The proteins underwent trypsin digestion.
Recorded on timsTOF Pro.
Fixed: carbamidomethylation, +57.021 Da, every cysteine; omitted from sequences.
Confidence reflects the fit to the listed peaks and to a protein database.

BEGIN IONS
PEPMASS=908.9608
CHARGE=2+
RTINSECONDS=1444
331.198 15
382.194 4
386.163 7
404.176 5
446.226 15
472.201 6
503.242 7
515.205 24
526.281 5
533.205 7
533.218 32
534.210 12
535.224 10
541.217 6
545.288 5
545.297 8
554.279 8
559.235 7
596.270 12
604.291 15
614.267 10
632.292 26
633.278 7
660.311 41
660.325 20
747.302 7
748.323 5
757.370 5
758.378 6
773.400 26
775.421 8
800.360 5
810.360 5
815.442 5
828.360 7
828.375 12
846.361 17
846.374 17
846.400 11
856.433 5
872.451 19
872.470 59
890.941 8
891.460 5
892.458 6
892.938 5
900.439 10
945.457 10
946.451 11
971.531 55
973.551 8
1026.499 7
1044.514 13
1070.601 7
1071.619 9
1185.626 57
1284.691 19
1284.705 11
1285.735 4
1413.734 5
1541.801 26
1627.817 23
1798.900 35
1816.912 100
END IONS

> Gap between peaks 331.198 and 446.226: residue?
Peak-to-peak difference 115.028; matches aspartate (D), residue mass 115.027.

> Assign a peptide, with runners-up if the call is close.
1. STSQEVDVVVLDVDPSK (0.99)

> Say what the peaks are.
y3+ 331.20, b4-H2O+ 386.16, b4+ 404.18, y4+ 446.23, int QEVD 472.20, b5-H2O+ 515.21, b5+ 533.22, y5+ 545.30, a6+ 604.29, b6-H2O+ 614.27, b6+ 632.29, y6+ 660.33, b7+ 747.30, y7+ 773.40, b8-H2O+ 828.38, b8+ 846.37, y16-H2O++ 856.43, y8+ 872.47, prec-NH3++ 900.44, b9+ 945.46, y9+ 971.53, b10-H2O+ 1026.50, b10+ 1044.51, y10+ 1070.60, y11+ 1185.63, y12+ 1284.71, y13+ 1413.73, y14+ 1541.80, prec+ 1816.91

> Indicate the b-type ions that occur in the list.
b4, b5, b6, b7, b8, b9 and b10.

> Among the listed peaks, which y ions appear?
y3, y4, y5, y6, y7, y8, y9, y10, y11, y12, y13 and y14.

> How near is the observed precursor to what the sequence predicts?
Theory gives m/z 908.9624; the error is then -1.7 ppm.